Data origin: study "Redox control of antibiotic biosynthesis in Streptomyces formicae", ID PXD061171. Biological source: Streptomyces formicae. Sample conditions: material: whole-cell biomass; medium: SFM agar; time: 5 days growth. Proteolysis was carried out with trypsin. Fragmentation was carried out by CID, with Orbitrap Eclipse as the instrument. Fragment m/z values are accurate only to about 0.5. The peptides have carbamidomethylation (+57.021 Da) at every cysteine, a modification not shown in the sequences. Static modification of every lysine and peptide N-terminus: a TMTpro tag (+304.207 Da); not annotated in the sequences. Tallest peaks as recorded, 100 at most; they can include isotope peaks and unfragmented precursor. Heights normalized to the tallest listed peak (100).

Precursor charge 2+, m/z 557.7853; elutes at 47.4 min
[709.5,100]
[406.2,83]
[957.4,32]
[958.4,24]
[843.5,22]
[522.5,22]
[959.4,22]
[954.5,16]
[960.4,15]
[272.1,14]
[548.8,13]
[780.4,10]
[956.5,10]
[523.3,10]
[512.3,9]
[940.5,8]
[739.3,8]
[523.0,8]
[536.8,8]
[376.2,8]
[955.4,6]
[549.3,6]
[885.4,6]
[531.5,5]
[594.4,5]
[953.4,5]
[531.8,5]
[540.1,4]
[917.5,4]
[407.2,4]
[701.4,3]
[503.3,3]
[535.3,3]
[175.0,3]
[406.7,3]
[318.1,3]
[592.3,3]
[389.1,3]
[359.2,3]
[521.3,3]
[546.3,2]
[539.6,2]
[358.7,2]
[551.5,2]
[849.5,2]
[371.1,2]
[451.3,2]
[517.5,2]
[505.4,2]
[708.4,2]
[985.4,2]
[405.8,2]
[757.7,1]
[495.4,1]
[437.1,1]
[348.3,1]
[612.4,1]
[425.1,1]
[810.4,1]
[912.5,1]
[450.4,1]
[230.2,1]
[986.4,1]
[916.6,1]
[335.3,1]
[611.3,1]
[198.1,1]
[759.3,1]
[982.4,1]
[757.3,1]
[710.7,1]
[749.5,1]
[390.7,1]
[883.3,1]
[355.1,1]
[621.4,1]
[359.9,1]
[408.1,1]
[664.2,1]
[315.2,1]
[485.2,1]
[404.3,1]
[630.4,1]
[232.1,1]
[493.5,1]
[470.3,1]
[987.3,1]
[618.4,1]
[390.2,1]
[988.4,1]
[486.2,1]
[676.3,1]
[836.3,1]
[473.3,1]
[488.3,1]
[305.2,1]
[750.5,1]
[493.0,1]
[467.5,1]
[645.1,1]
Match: AFADACR
Match confidence: very strong, 99%
Chemical formula: C41[13C]7H76N12[15N]2O14S
Theoretical neutral mass: 1113.5562 Da
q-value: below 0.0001
Ion assignments: y1 175.0 | y3 406.2 | y4 521.3 | y5 592.3 | y6 739.3 | b1 376.2 | b2 523.3 | b3 594.4 | b4 709.5 | b5 780.4 | b6 940.5 | y2-17 318.1 | y3-17 389.1 | y4-18 503.3 | precursor-18^2+ 548.8 | y3-17 isotope 390.2